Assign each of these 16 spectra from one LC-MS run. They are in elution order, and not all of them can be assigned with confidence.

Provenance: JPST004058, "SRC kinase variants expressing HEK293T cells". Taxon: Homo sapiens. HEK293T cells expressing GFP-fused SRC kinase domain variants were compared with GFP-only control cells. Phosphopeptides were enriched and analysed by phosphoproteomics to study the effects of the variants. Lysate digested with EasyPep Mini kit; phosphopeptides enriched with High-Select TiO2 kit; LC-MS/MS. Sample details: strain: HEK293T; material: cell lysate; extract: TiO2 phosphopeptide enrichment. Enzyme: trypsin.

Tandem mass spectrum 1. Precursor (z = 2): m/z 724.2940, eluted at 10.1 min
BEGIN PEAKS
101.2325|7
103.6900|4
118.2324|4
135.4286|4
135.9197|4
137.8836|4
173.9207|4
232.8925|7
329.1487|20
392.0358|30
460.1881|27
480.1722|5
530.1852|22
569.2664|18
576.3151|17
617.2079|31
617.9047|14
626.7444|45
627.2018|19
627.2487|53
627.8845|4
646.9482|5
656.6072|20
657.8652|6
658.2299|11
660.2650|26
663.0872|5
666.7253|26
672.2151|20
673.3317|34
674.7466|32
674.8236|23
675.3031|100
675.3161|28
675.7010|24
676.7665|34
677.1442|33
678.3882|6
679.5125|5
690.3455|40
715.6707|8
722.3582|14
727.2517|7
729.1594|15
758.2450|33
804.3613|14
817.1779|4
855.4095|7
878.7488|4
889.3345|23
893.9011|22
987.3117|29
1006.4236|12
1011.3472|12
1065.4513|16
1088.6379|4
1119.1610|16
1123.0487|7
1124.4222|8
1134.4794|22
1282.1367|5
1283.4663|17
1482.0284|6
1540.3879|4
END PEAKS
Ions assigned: 675.3031 is precursor-H3PO4++; 690.3455 is y6+; 758.2450 is b6+; 987.3117 is b8+; 460.1881 is internal MDNV; 660.2650 is b6-H3PO4+; 889.3345 is b8-H3PO4+; 1134.4794 is y10-H3PO4+; 627.2018 is b5+; 1283.4663 is b11-H2O+; 1065.4513 is y9+; 804.3613 is y7-NH3+
Peptide matches: {"SKS[Phospho]EDMDNVQSK": "toss-up, 55%", "S[Phospho]KSEDMDNVQSK": "long shot, 35%"}

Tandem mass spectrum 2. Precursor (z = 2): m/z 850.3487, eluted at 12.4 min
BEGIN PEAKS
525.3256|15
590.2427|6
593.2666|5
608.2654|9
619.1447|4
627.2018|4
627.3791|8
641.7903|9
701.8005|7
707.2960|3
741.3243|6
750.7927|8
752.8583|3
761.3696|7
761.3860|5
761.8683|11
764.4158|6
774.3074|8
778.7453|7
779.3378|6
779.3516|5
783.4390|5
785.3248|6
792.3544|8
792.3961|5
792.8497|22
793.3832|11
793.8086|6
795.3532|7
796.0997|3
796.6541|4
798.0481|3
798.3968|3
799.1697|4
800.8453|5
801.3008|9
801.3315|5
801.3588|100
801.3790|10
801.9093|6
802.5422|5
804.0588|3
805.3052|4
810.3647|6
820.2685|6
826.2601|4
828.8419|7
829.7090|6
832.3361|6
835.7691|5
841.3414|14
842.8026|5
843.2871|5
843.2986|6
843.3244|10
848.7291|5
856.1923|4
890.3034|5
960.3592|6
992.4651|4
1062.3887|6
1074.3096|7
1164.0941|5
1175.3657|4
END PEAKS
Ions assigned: 801.3588 is precursor-H3PO4++; 525.3256 is y4+; 841.3414 is precursor-H2O++; 793.3832 is y6+; 608.2654 is y10-H3PO4++; 793.8086 is y13++; 593.2666 is b6-H3PO4+; 1175.3657 is b10+
Peptide matches: {"LSGEHS[Phospho]ESST[Phospho]PRPR": "long shot, 25%", "LSGEHS[Phospho]ES[Phospho]STPRPR": "long shot, 20%", "LSGEHSES[Phospho]ST[Phospho]PRPR": "long shot, 15%", "LSGEHS[Phospho]ESS[Phospho]TPRPR": "long shot, 10%", "none of these": "long shot, 30%"}

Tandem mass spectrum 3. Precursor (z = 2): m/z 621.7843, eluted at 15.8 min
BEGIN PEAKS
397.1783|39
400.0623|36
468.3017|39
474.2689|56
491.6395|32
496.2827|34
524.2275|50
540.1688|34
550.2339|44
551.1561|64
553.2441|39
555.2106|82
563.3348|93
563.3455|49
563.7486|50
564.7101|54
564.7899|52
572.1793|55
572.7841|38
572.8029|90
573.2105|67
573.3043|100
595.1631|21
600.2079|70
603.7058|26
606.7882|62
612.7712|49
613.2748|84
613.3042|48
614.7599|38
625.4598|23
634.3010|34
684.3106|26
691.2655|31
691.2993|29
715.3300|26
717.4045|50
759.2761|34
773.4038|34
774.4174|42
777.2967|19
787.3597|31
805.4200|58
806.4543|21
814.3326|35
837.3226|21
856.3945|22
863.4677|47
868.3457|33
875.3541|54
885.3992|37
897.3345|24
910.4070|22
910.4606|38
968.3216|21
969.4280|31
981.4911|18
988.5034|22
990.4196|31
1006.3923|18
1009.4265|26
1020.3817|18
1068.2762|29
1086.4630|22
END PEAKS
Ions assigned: 573.3043 is precursor-H3PO4++ isotope; 563.3348 is y5+; 572.8029 is precursor-H3PO4++; 613.2748 is precursor-NH3++; 805.4200 is y8+; 612.7712 is precursor-H2O++; 397.1783 is b6-H3PO4+; 759.2761 is b9-H2O+; 988.5034 is y11-H3PO4+; 1086.4630 is y11+; 777.2967 is b9+
Peptide matches: {"GVGS[Phospho]GGQGPPPPR": "very likely, 90%"}
Molecular formula: C49H80N17O19P
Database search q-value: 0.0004

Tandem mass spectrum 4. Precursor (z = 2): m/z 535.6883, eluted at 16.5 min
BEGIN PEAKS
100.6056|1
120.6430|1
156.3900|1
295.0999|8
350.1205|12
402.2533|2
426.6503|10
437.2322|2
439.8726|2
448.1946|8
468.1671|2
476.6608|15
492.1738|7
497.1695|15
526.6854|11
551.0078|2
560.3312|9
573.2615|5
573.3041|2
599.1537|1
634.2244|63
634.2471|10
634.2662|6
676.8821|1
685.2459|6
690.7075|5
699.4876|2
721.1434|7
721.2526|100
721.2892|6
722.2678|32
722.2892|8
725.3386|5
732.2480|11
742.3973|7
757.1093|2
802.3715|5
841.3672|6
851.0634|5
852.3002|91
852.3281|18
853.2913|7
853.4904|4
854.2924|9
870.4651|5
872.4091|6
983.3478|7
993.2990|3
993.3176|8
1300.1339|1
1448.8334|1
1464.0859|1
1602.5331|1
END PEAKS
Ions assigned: 721.2526 is y5+; 852.3002 is y6+; 634.2244 is y4+; 350.1205 is b3+; 526.6854 is precursor-H2O++; 426.6503 is y6++; 492.1738 is y7++; 983.3478 is y7+
Peptide matches: {"SMMSSY[Phospho]ER": "very likely, 85%", "none of these": "long shot, 15%"}
Molecular formula: C39H64N11O18PS2

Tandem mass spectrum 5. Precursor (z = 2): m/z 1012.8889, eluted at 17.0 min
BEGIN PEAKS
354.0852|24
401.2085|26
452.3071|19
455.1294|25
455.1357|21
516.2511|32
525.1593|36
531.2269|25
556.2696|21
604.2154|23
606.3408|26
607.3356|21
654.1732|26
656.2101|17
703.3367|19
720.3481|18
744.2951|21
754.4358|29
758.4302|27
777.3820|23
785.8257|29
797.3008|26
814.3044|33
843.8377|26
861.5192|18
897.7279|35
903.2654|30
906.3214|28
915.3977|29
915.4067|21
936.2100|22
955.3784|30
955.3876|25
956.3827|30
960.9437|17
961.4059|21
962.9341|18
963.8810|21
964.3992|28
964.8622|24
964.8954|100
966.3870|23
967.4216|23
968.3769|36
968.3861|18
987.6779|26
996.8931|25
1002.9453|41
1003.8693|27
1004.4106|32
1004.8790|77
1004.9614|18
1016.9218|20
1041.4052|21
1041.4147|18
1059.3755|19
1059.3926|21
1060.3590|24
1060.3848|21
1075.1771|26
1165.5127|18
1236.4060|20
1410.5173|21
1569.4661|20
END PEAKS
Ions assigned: 1003.8693 is precursor-H2O++; 401.2085 is y3+; 531.2269 is b5-H2O+; 963.8810 is precursor-H3PO4++; 703.3367 is y6+
Peptide matches: {"SWTSSGSSC[Carbamidomethyl]QSS[Phospho]SSQPER": "long shot, 30%", "SWTSSGSSC[Carbamidomethyl]QS[Phospho]SSSQPER": "long shot, 15%", "S[Phospho]WTSSGSSC[Carbamidomethyl]QSSSSQPER": "long shot, 5%", "none of these": "toss-up, 50%"}

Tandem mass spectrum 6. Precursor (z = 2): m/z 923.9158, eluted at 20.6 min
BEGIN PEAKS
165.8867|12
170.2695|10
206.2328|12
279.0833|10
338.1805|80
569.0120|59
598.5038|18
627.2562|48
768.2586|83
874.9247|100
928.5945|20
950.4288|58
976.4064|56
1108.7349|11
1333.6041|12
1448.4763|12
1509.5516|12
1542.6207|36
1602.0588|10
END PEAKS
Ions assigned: 874.9247 is precursor-H3PO4++; 338.1805 is b3+; 976.4064 is b9+; 1542.6207 is b14+
Peptide matches: {"HLSTPSSVS[Phospho]PEPQDSAK": "long shot, 20%", "HLST[Phospho]PSSVSPEPQDSAK": "long shot, 10%", "HLSTPSS[Phospho]VSPEPQDSAK": "long shot, 10%", "HLSTPSSVSPEPQDS[Phospho]AK": "long shot, 10%", "none of these": "toss-up, 50%"}

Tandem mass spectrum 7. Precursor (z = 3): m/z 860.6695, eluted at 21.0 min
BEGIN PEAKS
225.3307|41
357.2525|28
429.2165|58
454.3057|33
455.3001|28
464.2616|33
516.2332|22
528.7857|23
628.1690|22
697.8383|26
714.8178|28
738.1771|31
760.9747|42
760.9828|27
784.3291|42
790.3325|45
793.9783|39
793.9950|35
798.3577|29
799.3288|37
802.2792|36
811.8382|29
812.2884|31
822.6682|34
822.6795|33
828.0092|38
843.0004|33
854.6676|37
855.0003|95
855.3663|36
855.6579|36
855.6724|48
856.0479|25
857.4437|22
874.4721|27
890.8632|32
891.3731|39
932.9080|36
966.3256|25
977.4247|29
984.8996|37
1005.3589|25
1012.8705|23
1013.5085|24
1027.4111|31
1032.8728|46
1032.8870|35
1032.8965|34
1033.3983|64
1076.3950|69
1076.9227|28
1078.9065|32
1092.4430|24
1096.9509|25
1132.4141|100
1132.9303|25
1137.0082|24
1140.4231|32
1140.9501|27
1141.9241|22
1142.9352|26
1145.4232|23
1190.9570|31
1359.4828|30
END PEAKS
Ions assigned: 855.0003 is precursor-NH3+++; 1076.3950 is y18++; 429.2165 is b4+; 790.3325 is y13-NH3++; 828.0092 is precursor-H3PO4+++; 854.6676 is precursor-H2O+++; 1032.8870 is y17++; 454.3057 is y4+; 464.2616 is y8++; 1140.4231 is y19++; 890.8632 is y15-H3PO4++; 1027.4111 is y18-H3PO4++; 357.2525 is y3+; 966.3256 is b9-H2O+; 528.7857 is y9++; 516.2332 is b5+
Peptide matches: {"NSVQSGES[Phospho]DS[Phospho]DEEEESKEPPIK": "toss-up, 55%", "NSVQSGES[Phospho]DSDEEEES[Phospho]KEPPIK": "long shot, 20%", "NSVQSGESDS[Phospho]DEEEES[Phospho]KEPPIK": "long shot, 10%"}

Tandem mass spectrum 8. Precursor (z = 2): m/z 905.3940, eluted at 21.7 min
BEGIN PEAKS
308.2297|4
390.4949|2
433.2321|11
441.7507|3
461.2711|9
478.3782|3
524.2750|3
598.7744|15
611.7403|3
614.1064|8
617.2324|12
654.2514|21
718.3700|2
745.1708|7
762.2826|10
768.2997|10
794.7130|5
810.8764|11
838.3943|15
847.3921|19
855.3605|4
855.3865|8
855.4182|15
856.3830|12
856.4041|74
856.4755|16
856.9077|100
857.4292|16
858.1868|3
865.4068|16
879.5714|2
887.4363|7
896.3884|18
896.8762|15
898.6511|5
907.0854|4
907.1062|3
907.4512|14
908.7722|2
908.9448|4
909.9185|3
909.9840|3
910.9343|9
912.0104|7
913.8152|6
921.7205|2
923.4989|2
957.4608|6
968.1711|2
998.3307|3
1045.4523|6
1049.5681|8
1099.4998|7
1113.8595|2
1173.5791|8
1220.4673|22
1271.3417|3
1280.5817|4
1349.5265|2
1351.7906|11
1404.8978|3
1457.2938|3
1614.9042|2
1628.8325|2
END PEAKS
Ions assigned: 856.9077 is precursor-H3PO4++ isotope; 856.4041 is precursor-H3PO4++; 1220.4673 is b11+; 896.3884 is precursor-H2O++; 896.8762 is precursor-NH3++; 617.2324 is b5+; 461.2711 is y5+; 1280.5817 is y13+; 1349.5265 is b12+
Peptide matches: {"KY[Phospho]SASSGGLC[Carbamidomethyl]EEATAAK": "toss-up, 45%", "KYS[Phospho]ASSGGLC[Carbamidomethyl]EEATAAK": "toss-up, 40%", "none of these": "long shot, 15%"}

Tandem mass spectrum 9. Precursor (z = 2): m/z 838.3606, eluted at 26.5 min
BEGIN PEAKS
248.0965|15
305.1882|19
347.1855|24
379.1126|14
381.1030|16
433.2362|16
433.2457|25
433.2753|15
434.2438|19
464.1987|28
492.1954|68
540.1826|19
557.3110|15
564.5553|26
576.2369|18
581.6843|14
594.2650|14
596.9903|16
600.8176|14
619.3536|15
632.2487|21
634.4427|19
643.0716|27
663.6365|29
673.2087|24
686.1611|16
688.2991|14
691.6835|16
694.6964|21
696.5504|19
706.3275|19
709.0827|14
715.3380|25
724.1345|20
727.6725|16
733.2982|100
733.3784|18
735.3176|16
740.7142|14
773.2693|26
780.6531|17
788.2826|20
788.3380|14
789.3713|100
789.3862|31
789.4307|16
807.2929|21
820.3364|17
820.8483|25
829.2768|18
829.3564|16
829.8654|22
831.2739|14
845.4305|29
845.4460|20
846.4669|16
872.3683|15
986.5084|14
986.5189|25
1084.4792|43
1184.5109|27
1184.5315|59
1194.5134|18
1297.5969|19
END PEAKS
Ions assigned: 789.3713 is precursor-H3PO4++; 733.2982 is b7-H3PO4+; 492.1954 is b4+; 845.4305 is y8+; 464.1987 is a4+; 1184.5109 is y11+; 673.2087 is b5+; 829.8654 is precursor-H2O++ isotope; 632.2487 is b6-H3PO4+; 1297.5969 is y12+; 433.2362 is y4+; 829.3564 is precursor-H2O++; 831.2739 is b7+; 379.1126 is b3+
Peptide matches: {"SC[Carbamidomethyl]MLT[Phospho]GTPESVQSAK": "likely, 65%", "SC[Carbamidomethyl]MLTGT[Phospho]PESVQSAK": "long shot, 20%"}

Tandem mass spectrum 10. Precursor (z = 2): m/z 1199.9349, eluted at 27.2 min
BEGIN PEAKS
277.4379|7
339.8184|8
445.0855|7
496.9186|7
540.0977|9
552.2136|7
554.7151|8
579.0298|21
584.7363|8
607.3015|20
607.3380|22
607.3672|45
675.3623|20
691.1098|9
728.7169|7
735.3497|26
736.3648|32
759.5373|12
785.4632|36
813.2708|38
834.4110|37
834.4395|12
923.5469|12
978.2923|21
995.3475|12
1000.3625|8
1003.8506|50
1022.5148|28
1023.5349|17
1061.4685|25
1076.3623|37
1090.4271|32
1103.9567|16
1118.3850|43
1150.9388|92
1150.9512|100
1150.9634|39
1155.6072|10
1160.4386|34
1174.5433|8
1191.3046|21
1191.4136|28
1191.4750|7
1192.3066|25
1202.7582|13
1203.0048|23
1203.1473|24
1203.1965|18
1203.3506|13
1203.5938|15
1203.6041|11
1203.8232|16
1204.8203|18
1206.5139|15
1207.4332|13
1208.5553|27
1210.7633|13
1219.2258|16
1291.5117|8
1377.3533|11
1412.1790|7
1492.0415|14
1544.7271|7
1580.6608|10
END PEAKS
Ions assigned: 1150.9512 is precursor-H3PO4++; 1003.8506 is y17++; 1118.3850 is y20++; 834.4110 is y7+; 1076.3623 is b19++; 1191.4136 is precursor-NH3++; 1022.5148 is y9+; 1208.5553 is y11+; 735.3497 is y6+; 1192.3066 is b10+ isotope; 1191.3046 is b10+; 978.2923 is b9-H3PO4+; 607.3015 is y5+; 995.3475 is y17-NH3++; 1377.3533 is b12+
Peptide matches: {"YGGDS[Phospho]DHPS[Phospho]DGETSVQPMMTK": "likely, 80%", "none of these": "long shot, 20%"}

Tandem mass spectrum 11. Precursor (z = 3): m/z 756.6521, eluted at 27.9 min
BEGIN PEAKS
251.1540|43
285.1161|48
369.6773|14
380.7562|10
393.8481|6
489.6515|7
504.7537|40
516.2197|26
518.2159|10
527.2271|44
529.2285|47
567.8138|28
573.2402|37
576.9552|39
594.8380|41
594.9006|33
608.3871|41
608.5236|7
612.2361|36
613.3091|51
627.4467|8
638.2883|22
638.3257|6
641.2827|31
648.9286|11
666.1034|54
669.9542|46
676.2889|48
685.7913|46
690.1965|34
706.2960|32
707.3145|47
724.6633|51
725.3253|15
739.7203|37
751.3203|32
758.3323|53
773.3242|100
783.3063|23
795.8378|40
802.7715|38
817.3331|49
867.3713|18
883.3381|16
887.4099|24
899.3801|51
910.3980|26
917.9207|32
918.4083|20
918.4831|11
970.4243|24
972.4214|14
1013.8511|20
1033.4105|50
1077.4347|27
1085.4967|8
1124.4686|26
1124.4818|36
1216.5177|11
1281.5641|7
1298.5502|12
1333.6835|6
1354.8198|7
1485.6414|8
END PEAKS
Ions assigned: 773.3242 is y15++; 899.3801 is y8+; 676.2889 is b14-H2O++; 529.2285 is y10++; 527.2271 is b10++; 1124.4818 is b11+; 706.2960 is b7-NH3+; 970.4243 is y9+; 638.2883 is y6+; 1298.5502 is b13+; 518.2159 is b10-H2O++
Peptide matches: {"KSSS[Phospho]GPVWSGASSAC[Carbamidomethyl]TS[Phospho]PAVGK": "long shot, 25%", "KS[Phospho]SSGPVWSGASSAC[Carbamidomethyl]TS[Phospho]PAVGK": "long shot, 20%", "KSS[Phospho]SGPVWSGASSAC[Carbamidomethyl]TS[Phospho]PAVGK": "long shot, 20%", "KSSSGPVWS[Phospho]GASSAC[Carbamidomethyl]TS[Phospho]PAVGK": "long shot, 15%", "none of these": "long shot, 20%"}

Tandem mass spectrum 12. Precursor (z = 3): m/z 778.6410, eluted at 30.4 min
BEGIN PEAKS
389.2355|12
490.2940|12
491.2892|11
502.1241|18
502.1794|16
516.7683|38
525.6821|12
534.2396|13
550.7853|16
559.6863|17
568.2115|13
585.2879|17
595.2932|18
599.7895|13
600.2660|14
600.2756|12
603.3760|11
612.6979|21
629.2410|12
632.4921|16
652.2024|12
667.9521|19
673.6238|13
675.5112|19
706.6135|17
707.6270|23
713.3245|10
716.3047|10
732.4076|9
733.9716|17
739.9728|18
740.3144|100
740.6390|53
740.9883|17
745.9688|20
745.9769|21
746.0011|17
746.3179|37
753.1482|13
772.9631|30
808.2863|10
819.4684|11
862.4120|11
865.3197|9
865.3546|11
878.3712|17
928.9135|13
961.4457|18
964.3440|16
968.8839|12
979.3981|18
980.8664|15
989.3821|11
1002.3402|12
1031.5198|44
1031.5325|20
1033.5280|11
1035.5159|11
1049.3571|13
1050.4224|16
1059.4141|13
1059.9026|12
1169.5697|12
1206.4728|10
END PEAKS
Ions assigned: 1031.5198 is y9+; 746.3179 is precursor-H3PO4+++ isotope; 772.9631 is precursor-NH3+++; 745.9769 is precursor-H3PO4+++; 559.6863 is b10-H2O++; 706.6135 is y18+++; 1050.4224 is y18-H2O++; 550.7853 is y10-H3PO4++; 964.3440 is b17-H2O++; 928.9135 is y17-H2O++; 1049.3571 is b9+; 1059.4141 is y18++; 652.2024 is b11++; 490.2940 is y4+; 389.2355 is y3+; 603.3760 is y5+; 732.4076 is y6+
Peptide matches: {"DTY[Phospho]SDRSGSSS[Phospho]PDSEITELK": "long shot, 30%", "DTYS[Phospho]DRSGSSS[Phospho]PDSEITELK": "long shot, 15%", "DTYSDRS[Phospho]GSSS[Phospho]PDSEITELK": "long shot, 10%", "DTY[Phospho]SDRSGSS[Phospho]SPDSEITELK": "long shot, 10%", "none of these": "long shot, 35%"}

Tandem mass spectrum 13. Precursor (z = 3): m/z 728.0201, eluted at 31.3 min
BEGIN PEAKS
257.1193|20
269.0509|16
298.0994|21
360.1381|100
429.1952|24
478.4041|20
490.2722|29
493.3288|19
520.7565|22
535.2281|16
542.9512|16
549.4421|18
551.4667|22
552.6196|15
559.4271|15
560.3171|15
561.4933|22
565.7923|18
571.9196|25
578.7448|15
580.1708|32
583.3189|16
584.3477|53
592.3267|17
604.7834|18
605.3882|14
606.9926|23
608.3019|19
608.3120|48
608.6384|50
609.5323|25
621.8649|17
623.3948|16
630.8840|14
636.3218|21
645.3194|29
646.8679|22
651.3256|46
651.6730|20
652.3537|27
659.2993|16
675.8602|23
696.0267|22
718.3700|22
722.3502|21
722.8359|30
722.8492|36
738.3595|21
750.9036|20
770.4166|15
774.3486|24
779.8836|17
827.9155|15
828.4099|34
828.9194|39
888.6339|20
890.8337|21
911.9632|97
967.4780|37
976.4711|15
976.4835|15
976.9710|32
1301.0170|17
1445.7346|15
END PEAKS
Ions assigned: 360.1381 is b3+; 911.9632 is y18++; 584.3477 is y6+; 608.3120 is y18+++; 651.3256 is y19+++; 967.4780 is y19-H2O++; 722.8492 is y14++; 722.3502 is precursor-NH3+++; 827.9155 is y16++; 976.4835 is y19++
Peptide matches: {"TEEPAPIPISHSATS[Phospho]PPGSVK": "likely, 70%", "TEEPAPIPISHSAT[Phospho]SPPGSVK": "long shot, 10%", "TEEPAPIPISHS[Phospho]ATSPPGSVK": "long shot, 10%", "none of these": "long shot, 10%"}

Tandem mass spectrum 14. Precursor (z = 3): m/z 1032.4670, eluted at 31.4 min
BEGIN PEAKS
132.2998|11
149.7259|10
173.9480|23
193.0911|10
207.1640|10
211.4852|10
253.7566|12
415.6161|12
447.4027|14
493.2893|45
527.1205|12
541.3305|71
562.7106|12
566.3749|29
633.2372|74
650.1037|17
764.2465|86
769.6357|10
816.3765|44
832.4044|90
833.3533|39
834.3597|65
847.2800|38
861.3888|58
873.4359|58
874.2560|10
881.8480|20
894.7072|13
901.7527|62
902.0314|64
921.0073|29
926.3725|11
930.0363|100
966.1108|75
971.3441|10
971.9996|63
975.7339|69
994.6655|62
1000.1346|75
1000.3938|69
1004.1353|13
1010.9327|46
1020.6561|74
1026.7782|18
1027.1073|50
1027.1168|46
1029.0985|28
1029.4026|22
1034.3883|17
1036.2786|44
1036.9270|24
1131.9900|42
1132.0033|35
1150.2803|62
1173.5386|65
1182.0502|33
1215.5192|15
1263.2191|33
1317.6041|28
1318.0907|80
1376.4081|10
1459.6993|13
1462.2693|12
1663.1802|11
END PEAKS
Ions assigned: 633.2372 is b8+; 1027.1073 is precursor-NH3+++ isotope; 1027.1168 is precursor-NH3+++ isotope; 833.3533 is b10+; 1132.0033 is y22++; 566.3749 is y5+; 1317.6041 is y27++; 1026.7782 is precursor-NH3+++
Peptide matches: {"AESSSGGGTVPSSAGILEQGPS[Phospho]PGDGS[Phospho]PPKPK": "toss-up, 40%", "AESSSGGGTVPSS[Phospho]AGILEQGPSPGDGS[Phospho]PPKPK": "long shot, 5%", "AESSSGGGTVPS[Phospho]SAGILEQGPSPGDGS[Phospho]PPKPK": "long shot, 5%", "none of these": "toss-up, 50%"}

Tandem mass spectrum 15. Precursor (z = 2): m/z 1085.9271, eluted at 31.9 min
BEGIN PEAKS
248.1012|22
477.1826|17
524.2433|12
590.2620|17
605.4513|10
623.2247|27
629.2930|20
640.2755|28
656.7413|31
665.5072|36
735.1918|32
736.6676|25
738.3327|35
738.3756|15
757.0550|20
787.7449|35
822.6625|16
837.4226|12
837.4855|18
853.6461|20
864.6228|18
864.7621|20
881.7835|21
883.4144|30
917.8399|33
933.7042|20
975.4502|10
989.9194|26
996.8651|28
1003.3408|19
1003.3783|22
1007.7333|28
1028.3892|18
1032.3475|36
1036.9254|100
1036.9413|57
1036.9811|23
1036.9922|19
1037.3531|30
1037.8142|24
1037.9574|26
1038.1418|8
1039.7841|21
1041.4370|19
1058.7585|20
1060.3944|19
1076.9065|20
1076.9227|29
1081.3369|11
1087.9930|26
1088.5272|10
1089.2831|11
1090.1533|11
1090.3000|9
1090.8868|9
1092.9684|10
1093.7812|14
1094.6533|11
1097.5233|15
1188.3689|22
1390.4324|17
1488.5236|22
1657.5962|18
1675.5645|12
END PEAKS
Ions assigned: 1036.9254 is precursor-H3PO4++; 738.3327 is y6+; 1076.9227 is precursor-H2O++; 1188.3689 is b10-H2O+; 524.2433 is y4+; 837.4226 is y7+
Peptide matches: {"[Gln->pyro-Glu]-QTRS[Phospho]S[Phospho]GSETEQVVDFSDR": "long shot, 10%", "[Gln->pyro-Glu]-QTRS[Phospho]SGS[Phospho]ETEQVVDFSDR": "long shot, 5%", "[Gln->pyro-Glu]-QTRS[Phospho]SGSET[Phospho]EQVVDFSDR": "long shot, 5%", "[Gln->pyro-Glu]-QTRSS[Phospho]GS[Phospho]ETEQVVDFSDR": "long shot, 5%", "none of these": "likely, 75%"}

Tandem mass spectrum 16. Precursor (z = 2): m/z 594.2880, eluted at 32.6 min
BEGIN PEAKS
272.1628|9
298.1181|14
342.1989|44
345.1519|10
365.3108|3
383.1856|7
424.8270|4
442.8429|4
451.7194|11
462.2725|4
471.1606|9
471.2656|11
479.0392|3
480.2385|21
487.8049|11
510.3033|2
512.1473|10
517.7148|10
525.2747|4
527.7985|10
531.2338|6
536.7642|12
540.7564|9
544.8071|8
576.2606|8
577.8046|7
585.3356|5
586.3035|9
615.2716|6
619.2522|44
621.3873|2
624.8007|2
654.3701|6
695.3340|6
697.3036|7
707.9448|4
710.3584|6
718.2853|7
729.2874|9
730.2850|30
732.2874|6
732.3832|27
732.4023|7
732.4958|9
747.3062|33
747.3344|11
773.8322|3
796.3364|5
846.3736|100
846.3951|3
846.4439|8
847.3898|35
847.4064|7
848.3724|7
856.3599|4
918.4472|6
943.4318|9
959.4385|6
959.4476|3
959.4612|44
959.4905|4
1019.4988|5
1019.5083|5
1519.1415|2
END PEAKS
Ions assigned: 846.3736 is y7+; 342.1989 is b3+; 619.2522 is y5+; 959.4612 is y8+; 747.3062 is y6+; 730.2850 is y6-NH3+; 480.2385 is y8++; 729.2874 is y6-H2O+; 471.1606 is internal VQY[Phospho]
Peptide matches: {"DLLVQY[Phospho]ATGK": "very likely, 85%", "none of these": "long shot, 15%"}
Molecular formula: C50H83N12O19P